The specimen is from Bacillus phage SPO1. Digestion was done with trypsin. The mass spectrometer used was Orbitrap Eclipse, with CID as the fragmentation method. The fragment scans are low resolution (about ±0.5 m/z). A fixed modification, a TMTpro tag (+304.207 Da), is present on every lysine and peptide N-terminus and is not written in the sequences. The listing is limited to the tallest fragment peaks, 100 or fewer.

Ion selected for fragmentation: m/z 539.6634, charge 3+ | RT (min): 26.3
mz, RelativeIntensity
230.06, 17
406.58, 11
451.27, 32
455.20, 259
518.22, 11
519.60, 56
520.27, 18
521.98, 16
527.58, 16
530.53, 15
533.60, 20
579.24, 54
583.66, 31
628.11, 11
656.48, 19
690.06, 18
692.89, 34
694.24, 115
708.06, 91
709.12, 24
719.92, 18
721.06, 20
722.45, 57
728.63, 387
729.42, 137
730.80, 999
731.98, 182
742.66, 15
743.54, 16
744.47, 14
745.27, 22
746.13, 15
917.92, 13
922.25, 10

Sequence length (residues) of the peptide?
7 residues in total.

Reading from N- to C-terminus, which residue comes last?
The residue is lysine (K).

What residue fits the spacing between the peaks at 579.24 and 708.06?
The gap equals 128.82 and corresponds to glutamate (E), which has a residue mass of 129.04.

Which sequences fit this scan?
GKDEGAK (confidence 0.99)

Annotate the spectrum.
y(1) 451.27; b(3) 2+ 455.20; b(4) 2+ 519.60; y(3) 579.24; b(6) 2+ 583.66; y(4) 708.06; y(4) isotope 709.12

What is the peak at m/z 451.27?
Ion y(1) is the peak at m/z 451.27: the last residue (K), charge 1+.

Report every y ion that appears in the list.
y1, y3 and y4.